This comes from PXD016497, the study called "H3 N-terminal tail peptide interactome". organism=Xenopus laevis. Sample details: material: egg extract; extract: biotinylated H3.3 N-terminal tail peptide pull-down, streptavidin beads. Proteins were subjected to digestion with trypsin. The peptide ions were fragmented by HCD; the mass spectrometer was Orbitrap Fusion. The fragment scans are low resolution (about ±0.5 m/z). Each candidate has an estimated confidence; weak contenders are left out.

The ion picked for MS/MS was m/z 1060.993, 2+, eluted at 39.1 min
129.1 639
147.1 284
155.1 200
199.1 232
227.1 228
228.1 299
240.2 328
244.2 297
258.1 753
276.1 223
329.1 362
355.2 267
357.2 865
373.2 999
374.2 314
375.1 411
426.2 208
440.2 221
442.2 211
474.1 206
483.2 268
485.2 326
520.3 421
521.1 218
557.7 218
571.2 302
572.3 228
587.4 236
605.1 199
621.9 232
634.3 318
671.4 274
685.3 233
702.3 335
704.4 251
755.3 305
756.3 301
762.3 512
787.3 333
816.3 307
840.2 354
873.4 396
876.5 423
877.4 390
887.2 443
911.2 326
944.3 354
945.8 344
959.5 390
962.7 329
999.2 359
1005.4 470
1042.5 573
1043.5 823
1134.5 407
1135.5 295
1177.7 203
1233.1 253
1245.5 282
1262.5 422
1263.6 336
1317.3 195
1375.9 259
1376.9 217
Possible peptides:
- SSTVQQDLQEENQNFPEK, 98%
Chemical formula: C88H137N25O36
Monoisotopic mass: 2119.9658 Da
Matched intensity: 40%
Bonds covered: 10 of 17
Species: Xenopus laevis
Annotated peaks: y1-18 (129.1), y1 (147.1), b3-18 (258.1), y2 or b3 (276.1), y3-18 (355.2), b4-18 (357.2), y3 (373.2), y3 iso1 (374.2), b4 (375.1), b5-18 (485.2), y4 (520.3), y5 (634.3), y6 (762.3), y7 (876.5), y8 (1005.4), y9 (1134.5), y9 iso1 (1135.5), b11 (1245.5), y10 (1262.5), y10 iso1 (1263.6)